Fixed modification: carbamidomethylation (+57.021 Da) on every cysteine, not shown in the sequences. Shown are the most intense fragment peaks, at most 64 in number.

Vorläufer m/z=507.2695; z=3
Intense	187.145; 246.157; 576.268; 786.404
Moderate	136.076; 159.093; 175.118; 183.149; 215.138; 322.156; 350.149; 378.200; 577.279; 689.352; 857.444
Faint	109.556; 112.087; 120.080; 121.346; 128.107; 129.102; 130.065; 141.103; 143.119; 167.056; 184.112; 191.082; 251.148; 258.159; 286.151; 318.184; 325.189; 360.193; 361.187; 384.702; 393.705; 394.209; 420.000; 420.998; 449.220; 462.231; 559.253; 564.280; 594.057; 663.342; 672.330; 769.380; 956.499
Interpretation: TLYWVAPLNTDAR - 0.99
Modified residues: none | Elemental formula: C70H106N18O20 | Error: +2.4 ppm | Intensity explained: 81% | Bonds covered: 11 of 12 | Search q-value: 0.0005 | Protein's organism: Mus musculus | Neutral mass: 1518.787 Da
Annotation: immonium R-NH3 112.087 | immonium Y 136.076 | immonium W 159.093 | y1 175.118 | a2 187.145 | b2 215.138 | y2 246.157 | internal-WV-CO 258.159 | internal-WV 286.151 | internal-YW-CO 322.156 | internal-YW 350.149 | b3-H2O 360.193 | y3 361.187 | b3 378.200 | y7-H2O(2+) 384.702 | y7(2+) 393.705 | y4 462.231 | y5-NH3 559.253 | b4 564.280 | y5 576.268 | b5 663.342 | y6-NH3 672.330 | y6 689.352 | y7-NH3 769.380 | y7 786.404 | y8 857.444 | y9 956.499

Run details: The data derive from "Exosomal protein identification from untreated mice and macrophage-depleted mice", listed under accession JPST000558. The sample was sourced from Mus musculus. The sample: material: plasma-derived exosomes; treatment: macrophage depletion. Enzyme: trypsin. Acquired on Q Exactive.